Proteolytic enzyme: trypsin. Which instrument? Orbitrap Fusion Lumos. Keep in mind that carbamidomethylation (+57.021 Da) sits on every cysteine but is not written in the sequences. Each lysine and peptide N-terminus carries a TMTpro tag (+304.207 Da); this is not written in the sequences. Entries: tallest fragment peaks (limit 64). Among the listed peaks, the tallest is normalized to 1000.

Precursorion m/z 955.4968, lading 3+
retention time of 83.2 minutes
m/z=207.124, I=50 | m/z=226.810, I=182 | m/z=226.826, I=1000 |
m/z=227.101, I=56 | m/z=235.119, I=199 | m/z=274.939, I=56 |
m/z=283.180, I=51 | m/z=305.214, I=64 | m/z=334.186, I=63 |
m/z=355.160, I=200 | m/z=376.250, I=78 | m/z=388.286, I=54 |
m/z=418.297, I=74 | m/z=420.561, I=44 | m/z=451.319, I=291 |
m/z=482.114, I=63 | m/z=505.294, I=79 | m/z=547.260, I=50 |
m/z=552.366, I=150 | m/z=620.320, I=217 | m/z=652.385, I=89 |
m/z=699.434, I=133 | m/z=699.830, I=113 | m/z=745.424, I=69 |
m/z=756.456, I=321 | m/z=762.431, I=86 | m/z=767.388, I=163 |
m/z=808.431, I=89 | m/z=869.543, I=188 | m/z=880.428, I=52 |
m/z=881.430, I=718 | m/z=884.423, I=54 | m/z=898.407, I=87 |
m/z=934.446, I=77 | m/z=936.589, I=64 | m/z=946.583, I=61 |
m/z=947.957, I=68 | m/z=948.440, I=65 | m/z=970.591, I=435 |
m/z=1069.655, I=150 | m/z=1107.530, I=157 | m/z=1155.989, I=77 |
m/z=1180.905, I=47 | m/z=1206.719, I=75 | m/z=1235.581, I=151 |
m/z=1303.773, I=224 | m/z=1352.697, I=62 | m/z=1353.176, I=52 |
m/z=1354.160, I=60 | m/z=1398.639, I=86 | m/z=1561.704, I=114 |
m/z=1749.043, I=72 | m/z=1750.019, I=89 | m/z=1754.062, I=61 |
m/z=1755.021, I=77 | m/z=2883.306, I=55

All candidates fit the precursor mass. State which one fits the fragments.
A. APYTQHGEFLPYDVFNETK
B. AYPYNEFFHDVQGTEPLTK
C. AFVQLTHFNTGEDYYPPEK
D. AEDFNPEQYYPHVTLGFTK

AEDFNPEQYYPHVTLGFTK, option D. Totals of matched b and y ions: 3 for A, 3 for B, 2 for C and 21 for D.

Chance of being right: 99%
Peaks accounted for: y1+ (451.32); y2+ (552.37); y3+ (699.43); y4+ (756.46); y5+ (869.54); y6+ (970.59); y7+ (1069.66); y8+ (1206.72); y9+ (1303.77); y9++ (652.39); b1+ (376.25); b2+ (505.29); b3+ (620.32); b4+ (767.39); b5+ (881.43); b7+ (1107.53); b8+ (1235.58); b9+ (1398.64); b10+ (1561.70); b12++ (898.41); b13++ (947.96); internal-PH-CO (207.12); internal-PE (227.10); internal-PH (235.12); internal-PHV (334.19); internal-PEQ (355.16); cleaved tag (305.21)